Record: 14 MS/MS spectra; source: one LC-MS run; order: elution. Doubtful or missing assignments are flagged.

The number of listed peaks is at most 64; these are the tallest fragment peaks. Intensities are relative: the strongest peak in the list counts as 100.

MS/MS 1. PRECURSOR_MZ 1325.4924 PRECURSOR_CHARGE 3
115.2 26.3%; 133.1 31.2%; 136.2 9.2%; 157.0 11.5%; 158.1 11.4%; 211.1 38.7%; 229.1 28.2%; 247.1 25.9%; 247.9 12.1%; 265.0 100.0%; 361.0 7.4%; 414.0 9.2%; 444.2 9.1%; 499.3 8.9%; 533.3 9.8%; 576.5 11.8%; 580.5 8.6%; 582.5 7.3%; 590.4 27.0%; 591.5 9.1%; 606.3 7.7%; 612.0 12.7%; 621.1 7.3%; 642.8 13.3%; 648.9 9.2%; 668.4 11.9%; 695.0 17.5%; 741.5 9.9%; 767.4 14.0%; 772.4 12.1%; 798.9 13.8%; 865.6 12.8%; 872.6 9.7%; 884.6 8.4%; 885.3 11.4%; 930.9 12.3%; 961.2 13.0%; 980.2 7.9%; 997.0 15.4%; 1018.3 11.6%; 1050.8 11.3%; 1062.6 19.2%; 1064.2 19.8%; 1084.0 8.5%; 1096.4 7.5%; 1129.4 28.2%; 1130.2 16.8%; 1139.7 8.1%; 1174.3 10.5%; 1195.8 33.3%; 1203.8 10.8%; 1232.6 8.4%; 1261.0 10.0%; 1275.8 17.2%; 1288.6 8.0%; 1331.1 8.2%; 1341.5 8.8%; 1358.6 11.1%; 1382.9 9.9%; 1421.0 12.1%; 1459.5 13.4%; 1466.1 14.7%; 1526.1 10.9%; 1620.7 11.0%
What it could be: unassigned

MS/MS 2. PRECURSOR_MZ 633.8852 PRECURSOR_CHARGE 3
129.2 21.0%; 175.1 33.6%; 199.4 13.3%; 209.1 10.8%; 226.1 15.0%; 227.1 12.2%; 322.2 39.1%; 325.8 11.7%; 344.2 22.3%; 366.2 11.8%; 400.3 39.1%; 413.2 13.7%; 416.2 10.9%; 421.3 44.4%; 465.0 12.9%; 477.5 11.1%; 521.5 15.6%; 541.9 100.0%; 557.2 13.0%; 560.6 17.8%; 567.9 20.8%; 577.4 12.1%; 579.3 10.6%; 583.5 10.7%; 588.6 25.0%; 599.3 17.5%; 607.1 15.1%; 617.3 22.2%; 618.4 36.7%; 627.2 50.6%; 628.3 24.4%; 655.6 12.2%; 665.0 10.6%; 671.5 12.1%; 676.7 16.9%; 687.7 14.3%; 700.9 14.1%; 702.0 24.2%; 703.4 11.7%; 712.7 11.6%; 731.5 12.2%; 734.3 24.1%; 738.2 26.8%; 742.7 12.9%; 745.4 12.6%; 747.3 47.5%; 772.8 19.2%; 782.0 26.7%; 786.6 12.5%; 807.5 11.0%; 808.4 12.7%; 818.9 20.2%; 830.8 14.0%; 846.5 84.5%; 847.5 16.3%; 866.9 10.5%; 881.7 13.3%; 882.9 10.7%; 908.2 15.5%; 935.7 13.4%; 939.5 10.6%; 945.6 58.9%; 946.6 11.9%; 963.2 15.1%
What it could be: no reliable match

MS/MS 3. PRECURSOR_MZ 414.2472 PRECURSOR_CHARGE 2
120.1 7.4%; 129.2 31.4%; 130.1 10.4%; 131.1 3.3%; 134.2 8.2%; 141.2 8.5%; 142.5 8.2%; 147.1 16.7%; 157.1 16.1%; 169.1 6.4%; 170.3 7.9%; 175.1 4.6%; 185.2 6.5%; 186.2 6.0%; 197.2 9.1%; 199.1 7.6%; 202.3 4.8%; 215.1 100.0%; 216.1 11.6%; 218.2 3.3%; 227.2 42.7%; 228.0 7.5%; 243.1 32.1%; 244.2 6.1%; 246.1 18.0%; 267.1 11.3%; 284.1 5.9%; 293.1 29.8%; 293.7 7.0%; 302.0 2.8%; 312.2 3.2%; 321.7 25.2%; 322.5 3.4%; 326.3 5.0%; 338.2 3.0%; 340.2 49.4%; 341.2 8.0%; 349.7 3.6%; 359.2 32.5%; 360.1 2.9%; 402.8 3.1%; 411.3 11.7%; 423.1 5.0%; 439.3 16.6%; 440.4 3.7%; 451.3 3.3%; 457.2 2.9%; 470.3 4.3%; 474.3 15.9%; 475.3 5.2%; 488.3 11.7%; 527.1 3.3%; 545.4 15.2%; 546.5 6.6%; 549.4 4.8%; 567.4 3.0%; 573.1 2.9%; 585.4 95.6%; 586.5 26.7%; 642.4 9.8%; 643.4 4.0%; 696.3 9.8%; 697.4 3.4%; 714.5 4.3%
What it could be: {"IEPEIVK": 0.98}
Residues whose order the peaks leave open: none
Fragment assignments: y1 147.1 | a2 215.1 | b2 243.1 | y2 246.1 | y5++ 293.1 | a3 312.2 | b3 340.2 | y3 359.2 | y3 isotope 360.1 | b4-H2O 451.3 | y4-H2O 470.3 | y4 488.3 | y5-H2O 567.4 | y5 585.4 | y5 isotope 586.5 | y6-H2O 696.3 | y6 714.5

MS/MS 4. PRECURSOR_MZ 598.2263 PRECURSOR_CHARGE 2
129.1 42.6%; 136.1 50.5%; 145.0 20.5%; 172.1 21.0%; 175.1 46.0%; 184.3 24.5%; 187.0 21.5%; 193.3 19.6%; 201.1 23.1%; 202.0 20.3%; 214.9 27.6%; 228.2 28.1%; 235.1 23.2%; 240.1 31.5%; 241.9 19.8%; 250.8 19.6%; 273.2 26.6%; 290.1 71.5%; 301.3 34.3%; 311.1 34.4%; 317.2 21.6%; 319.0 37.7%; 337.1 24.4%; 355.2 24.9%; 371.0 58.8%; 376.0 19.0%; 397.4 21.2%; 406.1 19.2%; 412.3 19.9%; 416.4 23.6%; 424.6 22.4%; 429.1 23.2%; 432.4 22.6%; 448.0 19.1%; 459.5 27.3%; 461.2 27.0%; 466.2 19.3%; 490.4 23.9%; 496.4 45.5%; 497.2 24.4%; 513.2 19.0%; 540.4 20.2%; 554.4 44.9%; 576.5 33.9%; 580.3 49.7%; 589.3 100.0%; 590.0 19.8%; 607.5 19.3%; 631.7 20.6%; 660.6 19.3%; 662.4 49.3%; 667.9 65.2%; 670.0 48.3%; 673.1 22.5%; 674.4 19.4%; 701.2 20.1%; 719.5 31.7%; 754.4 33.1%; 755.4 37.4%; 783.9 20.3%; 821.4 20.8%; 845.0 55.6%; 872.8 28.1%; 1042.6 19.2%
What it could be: none found

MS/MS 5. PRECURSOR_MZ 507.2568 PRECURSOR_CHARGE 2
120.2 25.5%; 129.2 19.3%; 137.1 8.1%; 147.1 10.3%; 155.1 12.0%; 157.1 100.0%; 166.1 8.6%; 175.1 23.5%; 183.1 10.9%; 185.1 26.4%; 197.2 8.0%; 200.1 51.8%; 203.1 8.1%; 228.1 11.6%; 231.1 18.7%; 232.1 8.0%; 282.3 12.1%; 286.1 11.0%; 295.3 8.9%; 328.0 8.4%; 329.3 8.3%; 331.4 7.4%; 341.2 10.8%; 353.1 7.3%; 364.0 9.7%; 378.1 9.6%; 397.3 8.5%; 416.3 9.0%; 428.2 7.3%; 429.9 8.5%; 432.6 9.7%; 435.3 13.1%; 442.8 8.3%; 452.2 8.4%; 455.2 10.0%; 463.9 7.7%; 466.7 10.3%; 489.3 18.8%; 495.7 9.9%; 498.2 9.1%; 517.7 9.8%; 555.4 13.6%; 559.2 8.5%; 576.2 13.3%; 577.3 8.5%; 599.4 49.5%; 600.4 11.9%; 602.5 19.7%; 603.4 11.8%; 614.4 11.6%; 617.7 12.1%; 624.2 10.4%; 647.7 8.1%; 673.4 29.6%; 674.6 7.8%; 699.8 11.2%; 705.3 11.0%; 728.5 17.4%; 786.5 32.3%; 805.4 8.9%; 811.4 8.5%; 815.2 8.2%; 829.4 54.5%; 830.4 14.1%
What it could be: {"AITEFNYR": 0.85, "another sequence or form": 0.15}
Residues whose order the peaks leave open: A1-I2, N6-Y7
Fragment assignments: immonium F 120.2 | a2 157.1 | y1 175.1 | b2 185.1 | b3 286.1 | b4-H2O 397.3 | y3-NH3 435.3 | y3 452.2 | p-H2O++ 498.2 | y4 599.4 | y4 isotope 600.4 | y6-H2O or a7 811.4 | y6 829.4 | y6 isotope 830.4

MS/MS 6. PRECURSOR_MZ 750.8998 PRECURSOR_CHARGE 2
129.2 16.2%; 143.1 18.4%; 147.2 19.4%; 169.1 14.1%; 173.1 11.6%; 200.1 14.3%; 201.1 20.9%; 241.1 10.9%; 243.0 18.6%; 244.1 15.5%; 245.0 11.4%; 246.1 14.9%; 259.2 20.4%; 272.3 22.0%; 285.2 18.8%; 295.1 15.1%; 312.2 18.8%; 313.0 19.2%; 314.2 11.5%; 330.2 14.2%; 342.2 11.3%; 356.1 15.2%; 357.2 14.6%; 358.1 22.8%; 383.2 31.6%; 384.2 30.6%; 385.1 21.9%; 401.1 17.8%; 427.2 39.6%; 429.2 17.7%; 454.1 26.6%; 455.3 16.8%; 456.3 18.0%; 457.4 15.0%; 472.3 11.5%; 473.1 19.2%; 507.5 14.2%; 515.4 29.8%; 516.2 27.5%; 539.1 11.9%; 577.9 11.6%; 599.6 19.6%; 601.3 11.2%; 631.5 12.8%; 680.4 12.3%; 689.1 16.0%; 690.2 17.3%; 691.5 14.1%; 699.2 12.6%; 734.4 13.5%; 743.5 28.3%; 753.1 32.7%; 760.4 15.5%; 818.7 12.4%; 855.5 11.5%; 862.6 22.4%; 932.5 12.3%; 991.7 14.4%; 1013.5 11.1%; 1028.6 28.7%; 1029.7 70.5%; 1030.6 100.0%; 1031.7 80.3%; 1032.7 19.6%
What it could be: no peptide assigned

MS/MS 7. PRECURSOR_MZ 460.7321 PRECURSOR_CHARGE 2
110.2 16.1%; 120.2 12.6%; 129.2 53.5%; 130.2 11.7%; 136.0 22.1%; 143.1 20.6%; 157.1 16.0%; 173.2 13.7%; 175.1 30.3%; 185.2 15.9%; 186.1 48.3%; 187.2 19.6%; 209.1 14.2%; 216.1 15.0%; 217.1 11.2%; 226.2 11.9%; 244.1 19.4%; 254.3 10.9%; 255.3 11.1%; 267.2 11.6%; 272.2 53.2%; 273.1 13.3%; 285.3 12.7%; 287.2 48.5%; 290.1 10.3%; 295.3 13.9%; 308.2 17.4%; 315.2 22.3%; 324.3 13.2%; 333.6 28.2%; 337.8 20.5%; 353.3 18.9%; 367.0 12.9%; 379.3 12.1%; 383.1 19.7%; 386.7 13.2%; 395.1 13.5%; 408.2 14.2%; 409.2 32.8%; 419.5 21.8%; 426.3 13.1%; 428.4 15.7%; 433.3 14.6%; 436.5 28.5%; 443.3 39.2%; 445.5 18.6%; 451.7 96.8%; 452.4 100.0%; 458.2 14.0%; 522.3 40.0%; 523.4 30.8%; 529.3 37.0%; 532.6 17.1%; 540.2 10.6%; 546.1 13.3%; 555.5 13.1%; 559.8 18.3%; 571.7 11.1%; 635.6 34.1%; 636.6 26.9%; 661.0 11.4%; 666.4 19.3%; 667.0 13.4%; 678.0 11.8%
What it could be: not identified

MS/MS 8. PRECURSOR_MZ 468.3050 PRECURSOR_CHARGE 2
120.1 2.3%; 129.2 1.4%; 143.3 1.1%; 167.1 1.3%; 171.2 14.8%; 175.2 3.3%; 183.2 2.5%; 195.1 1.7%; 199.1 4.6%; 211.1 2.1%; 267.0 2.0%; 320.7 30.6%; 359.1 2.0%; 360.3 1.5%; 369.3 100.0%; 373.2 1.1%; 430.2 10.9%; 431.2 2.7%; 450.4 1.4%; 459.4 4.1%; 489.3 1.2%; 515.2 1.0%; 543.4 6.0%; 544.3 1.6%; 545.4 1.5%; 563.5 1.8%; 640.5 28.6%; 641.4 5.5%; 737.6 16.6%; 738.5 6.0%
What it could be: {"VVPPIAAIR": 0.95}
Residues whose order the peaks leave open: A7-I8
Fragment assignments: a2 171.2 | y1 175.2 | b2 199.1 | y6++ 320.7 | y3 359.1 | y7++ 369.3 | y4 430.2 | y4 isotope 431.2 | p-H2O++ 459.4 | y5 543.4 | y5 isotope 544.3 | y6 640.5 | y6 isotope 641.4 | y7 737.6 | y7 isotope 738.5

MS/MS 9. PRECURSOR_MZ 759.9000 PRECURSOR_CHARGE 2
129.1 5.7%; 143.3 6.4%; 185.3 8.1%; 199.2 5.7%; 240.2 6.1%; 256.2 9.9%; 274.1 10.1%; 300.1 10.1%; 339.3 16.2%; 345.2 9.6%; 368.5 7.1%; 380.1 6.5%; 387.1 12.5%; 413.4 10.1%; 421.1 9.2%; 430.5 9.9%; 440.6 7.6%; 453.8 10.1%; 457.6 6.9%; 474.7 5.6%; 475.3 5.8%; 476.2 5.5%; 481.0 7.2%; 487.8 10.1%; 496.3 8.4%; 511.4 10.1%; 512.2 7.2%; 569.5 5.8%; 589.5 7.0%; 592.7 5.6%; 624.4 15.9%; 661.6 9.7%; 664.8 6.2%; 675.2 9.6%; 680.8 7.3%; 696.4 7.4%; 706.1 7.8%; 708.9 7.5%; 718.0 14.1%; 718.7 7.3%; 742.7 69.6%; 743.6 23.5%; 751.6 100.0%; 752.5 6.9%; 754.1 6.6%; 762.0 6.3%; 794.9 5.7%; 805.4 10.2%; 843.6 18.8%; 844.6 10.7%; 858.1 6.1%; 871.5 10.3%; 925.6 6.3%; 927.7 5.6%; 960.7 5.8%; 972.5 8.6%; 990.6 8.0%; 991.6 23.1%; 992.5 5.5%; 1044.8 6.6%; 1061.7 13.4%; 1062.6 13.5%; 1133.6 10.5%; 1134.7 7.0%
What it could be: {"GTDLAAFTPSAVAAAR": 0.90}
Residues whose order the peaks leave open: G1-D3, P9-R16
Fragment assignments: b3-H2O 256.2 | b3 274.1 | b4 387.1 | y9-H2O++ 413.4 | b6-H2O 511.4 | y8 742.7 | y8 isotope 743.6 | y9 843.6 | y9 isotope 844.6 | y10-H2O 972.5 | y10 990.6 | y11-NH3 1044.8 | y11 1061.7

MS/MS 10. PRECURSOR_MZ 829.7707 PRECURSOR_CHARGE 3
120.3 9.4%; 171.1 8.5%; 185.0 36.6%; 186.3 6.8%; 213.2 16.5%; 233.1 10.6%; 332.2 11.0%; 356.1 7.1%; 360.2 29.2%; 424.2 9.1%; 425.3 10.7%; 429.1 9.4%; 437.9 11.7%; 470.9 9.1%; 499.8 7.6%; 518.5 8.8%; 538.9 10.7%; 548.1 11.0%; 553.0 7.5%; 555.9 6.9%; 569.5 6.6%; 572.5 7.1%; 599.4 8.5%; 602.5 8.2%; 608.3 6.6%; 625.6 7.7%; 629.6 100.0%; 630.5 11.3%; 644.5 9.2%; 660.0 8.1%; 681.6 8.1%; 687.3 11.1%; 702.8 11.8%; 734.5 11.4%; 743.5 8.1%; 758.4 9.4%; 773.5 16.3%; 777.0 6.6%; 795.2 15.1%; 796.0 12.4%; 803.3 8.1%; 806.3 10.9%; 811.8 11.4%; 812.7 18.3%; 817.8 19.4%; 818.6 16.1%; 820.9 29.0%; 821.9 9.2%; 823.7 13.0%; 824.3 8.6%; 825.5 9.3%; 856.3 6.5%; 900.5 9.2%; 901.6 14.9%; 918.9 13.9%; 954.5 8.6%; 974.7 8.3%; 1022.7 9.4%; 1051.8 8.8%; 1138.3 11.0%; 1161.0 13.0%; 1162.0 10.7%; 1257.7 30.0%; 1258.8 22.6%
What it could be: {"IVFIASESGVNIPPEMVHYGVTK": 0.85, "another sequence or form": 0.15}
Residues whose order the peaks leave open: I1-V2, I4-S8, G9-I12, P13-M16, V17-K23
Fragment assignments: immonium F 120.3 | a2 185.0 | b2 213.2 | a3 332.2 | b3 360.2 | y11++ 629.6 | y6-NH3 687.3 | y7 803.3 | y15++ 820.9 | y21++ 1138.3 | y11 1257.7 | y11 isotope 1258.8

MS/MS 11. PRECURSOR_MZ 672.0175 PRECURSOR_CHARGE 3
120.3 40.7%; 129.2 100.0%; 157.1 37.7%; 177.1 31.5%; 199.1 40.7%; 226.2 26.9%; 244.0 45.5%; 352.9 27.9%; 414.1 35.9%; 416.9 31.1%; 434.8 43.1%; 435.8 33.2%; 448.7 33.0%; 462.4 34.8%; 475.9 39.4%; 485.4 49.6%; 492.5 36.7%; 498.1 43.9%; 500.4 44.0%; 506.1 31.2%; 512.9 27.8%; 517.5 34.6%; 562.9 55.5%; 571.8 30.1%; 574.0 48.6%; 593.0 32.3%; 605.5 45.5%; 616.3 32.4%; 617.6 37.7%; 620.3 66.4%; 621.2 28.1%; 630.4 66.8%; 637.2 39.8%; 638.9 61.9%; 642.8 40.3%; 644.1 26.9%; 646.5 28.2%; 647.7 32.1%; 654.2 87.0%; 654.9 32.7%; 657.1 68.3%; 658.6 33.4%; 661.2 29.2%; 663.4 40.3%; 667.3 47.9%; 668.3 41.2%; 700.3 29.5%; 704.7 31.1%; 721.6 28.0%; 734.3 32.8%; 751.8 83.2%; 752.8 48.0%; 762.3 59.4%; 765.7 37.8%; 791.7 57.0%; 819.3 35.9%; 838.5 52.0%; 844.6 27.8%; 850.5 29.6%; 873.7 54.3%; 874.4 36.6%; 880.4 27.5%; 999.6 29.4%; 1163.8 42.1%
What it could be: not identified

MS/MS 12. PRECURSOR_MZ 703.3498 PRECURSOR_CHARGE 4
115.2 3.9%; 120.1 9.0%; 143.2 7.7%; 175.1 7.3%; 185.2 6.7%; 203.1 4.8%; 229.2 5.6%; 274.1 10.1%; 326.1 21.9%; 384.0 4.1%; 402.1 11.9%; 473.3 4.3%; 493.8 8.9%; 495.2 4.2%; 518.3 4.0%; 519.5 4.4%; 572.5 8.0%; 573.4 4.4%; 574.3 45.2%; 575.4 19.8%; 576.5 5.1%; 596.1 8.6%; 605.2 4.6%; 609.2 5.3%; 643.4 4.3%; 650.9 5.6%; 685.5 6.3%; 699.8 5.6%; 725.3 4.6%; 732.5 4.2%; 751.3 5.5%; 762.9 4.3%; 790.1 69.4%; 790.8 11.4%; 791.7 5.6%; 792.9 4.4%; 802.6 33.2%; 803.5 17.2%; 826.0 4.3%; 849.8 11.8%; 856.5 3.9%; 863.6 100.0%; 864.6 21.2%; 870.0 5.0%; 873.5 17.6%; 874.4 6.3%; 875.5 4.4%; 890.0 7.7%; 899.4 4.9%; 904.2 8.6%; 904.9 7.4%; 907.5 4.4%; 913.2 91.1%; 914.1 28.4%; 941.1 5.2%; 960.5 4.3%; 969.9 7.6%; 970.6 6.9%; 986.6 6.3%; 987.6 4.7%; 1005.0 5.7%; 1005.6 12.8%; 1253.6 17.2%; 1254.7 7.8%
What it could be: no reliable match

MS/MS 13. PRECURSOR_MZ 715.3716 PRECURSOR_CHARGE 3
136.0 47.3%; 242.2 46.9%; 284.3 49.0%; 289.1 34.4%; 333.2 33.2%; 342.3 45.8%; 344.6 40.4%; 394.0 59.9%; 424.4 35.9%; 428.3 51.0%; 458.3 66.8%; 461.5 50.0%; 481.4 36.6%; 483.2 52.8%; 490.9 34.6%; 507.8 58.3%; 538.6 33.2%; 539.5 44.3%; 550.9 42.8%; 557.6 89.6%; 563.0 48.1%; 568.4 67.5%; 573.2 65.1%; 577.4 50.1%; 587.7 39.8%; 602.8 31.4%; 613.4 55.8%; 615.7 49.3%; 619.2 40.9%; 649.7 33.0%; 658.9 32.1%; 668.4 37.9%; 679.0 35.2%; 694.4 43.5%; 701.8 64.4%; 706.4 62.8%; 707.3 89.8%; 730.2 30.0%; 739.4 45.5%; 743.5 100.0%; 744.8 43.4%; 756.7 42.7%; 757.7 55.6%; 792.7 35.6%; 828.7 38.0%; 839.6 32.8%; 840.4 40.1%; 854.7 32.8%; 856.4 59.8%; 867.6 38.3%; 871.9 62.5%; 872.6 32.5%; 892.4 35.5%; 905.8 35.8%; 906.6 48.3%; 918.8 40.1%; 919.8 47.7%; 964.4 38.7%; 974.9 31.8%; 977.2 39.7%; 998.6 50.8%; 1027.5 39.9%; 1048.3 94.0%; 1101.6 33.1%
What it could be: not identified

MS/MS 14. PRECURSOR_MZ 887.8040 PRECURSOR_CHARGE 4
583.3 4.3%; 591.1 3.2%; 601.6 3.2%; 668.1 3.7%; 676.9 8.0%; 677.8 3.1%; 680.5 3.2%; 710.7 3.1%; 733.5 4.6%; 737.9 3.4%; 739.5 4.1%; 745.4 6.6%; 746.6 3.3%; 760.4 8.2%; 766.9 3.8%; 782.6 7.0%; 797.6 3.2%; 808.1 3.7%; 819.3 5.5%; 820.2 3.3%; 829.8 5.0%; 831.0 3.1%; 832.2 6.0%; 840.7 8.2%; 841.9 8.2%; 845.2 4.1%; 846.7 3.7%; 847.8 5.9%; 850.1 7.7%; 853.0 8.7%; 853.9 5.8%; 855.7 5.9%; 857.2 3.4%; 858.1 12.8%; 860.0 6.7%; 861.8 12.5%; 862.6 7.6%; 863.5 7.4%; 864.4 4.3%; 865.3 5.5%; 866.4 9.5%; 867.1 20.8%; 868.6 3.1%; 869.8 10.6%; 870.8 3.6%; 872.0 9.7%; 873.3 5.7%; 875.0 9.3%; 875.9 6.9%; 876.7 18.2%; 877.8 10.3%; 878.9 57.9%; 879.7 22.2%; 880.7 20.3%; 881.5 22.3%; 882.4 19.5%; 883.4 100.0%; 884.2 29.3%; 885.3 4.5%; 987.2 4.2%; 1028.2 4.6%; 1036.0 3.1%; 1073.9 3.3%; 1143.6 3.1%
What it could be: unknown

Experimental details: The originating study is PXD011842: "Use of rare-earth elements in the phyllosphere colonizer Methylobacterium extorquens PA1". The sample originates from Methylorubrum extorquens PA1. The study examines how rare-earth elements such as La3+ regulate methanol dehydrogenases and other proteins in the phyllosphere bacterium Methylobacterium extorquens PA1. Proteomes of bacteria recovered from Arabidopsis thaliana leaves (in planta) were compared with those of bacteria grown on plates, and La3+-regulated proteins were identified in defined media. Conditions of this sample: strain: PA1; material: bacterial cells; setting: in planta (Arabidopsis thaliana phyllosphere). Digest: trypsin. Spectra were acquired by HCD fragmentation; the instrument was Orbitrap Fusion. Expect fragment mass errors of up to 0.5 m/z.